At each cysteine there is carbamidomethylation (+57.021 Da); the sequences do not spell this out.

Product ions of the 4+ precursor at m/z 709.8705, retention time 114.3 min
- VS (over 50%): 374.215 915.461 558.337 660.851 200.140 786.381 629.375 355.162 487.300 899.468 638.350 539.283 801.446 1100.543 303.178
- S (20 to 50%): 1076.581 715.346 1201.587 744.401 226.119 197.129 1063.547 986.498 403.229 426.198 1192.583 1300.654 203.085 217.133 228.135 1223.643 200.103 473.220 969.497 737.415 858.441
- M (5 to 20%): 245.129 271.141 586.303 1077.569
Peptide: AMAGAALEALPGAEALVVTNAGNDAALAGAR, probability 99%
Mods: none; Chemical formula: C120H202N36O41S; Calculated mass: 2835.4549 Da; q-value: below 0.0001; Organism: Paracoccus denitrificans; Order not shown by the fragments: A1-M2, A3-A6, P11-V17, G29-R31
Peak assignments: 374.22 -> y4; 915.46 -> y10; 558.34 -> y6; 786.38 -> b9; 629.38 -> y7; 355.16 -> internal PGAE; 487.30 -> y5; 899.47 -> b10; 539.28 -> internal PGAEAL; 1100.54 -> y12; 303.18 -> y3; 715.35 -> b8; 1201.59 -> y13; 744.40 -> y8; 226.12 -> internal PGA; 986.50 -> y11; 426.20 -> internal PGAEA; 1300.65 -> y14; 203.09 -> b2; 200.10 -> internal AGA; 473.22 -> b6; 969.50 -> y21(2+); 858.44 -> y9; 271.14 -> internal AGAA; 586.30 -> b7

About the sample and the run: The origin of the sample is Paracoccus denitrificans PD1222. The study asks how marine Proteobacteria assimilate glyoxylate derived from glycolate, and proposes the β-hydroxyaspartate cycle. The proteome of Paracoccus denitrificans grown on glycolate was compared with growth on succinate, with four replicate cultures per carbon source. Recorded for this sample: strain: PD1222; material: cells; time: mid-exponential phase; extract: SDS lysate, tryptic peptides (SP3). Protein digestion was performed with trypsin. Tandem mass spectra were obtained on Q Exactive.